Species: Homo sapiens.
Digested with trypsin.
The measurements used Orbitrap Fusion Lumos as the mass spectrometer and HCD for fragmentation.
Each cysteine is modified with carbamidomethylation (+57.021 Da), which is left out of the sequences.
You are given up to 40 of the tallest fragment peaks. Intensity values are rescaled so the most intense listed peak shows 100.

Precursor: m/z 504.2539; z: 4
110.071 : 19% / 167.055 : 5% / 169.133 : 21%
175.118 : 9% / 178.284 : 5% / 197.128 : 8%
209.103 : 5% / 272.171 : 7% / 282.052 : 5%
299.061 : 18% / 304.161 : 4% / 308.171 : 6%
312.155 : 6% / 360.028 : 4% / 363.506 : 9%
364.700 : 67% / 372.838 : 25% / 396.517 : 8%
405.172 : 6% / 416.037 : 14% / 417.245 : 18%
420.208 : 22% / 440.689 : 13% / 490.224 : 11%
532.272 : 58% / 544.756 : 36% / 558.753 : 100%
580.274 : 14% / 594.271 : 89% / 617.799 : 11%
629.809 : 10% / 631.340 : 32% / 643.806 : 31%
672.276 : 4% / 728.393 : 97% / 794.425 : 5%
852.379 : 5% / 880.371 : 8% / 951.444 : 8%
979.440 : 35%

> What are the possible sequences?
CPREEHAVHAVPVDLER - confident, 99%

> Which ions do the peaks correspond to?
110.071 Imm-H | 169.133 internal VP-28 | 175.118 y(1) | 197.128 internal VP | 209.103 internal HA | 304.161 y(2) | 308.171 internal HAV | 312.155 internal PVD | 364.700 y(6)^2 | 372.838 b(9)^3 | 396.517 b(10)^3 | 405.172 b(6)^2 | 417.245 y(3) | 440.689 b(7)^2 | 490.224 b(8)^2 | 532.272 y(4) | 558.753 b(9)^2 | 594.271 b(10)^2 | 631.340 y(5) | 643.806 b(11)^2 | 672.276 b(5) | 728.393 y(6) | 852.379 a(7) | 880.371 b(7) | 951.444 a(8) | 979.440 b(8)

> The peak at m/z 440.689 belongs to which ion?
m/z 440.689 is b(7)^2: the first 7 residues (CPREEHA), charge 2+.